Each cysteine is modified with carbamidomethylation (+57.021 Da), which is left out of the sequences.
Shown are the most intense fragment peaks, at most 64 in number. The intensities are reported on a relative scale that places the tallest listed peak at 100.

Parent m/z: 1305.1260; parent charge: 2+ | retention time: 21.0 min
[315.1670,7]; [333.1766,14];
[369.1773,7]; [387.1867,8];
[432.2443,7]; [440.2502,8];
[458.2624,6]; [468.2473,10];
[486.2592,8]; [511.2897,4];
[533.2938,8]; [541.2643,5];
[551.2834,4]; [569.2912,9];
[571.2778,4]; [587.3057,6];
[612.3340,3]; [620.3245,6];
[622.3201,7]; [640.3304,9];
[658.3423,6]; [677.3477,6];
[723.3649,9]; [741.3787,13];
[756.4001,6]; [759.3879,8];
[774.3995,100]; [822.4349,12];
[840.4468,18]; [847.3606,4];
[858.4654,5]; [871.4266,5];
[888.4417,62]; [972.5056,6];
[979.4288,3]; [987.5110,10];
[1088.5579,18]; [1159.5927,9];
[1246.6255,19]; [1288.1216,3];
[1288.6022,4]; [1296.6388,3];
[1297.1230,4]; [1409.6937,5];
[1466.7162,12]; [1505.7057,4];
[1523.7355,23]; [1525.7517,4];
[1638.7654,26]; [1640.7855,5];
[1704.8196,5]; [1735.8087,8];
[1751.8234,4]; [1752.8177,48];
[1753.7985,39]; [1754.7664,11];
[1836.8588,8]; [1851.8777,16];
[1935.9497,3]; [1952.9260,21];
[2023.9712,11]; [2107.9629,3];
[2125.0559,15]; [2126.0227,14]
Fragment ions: 333.1766 [y3 +EGK] | 432.2443 [y4 +V] | 533.2938 [y5 +T] | 620.3245 [y6 +S] | 677.3477 [y7 +G] | 774.3995 [y8 +P] | 888.4417 [y9 +N] | 987.5110 [y10 +V] | 1088.5579 [y11 +T] | 1159.5927 [y12 +A] | 1246.6255 [y13 +S] | 1409.6937 [y14 +Y] | 1466.7162 [y15 +G] | 1523.7355 [y16 +G] | 1751.8234 [y18 +NN] | 387.1867 [b4] | 486.2592 [b5 +V] | 587.3057 [b6 +T] | 658.3423 [b7 +A] | 759.3879 [b8 +T] | 858.4654 [b9 +V] | 972.5056 [b10 +N] | 315.1670 [y3-H2O] | 369.1773 [b4-H2O] | 468.2473 [b5-H2O] | 569.2912 [b6-H2O] | 640.3304 [b7-H2O] | 741.3787 [b8-H2O] | 840.4468 [b9-H2O] | 1704.8196 [b18-NH3] | 458.2624 [a5] | 1296.6388 [precursor-NH3 2+]
Ranking:
* ESLGVTATVNNGGYSATVNPGSTVEGK (90%)
Chemical formula: C109H177N31O43
Error: -9.3 ppm
Explained intensity: 58%
Bond coverage: 21 of 26
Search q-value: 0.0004
Organism: Myxococcus xanthus

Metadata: Species of origin: Myxococcus xanthus. Sample conditions: material: cells; treatment: biotin 100 µM and cephalexin 35 µg/ml; time: 4 h; medium: 1% CTT liquid medium; extract: streptavidin enrichment of biotinylated proteins, on-bead tryptic digest. The digestion used trypsin. The instrument in this experiment was Orbitrap Exploris 480; ions were fragmented by HCD.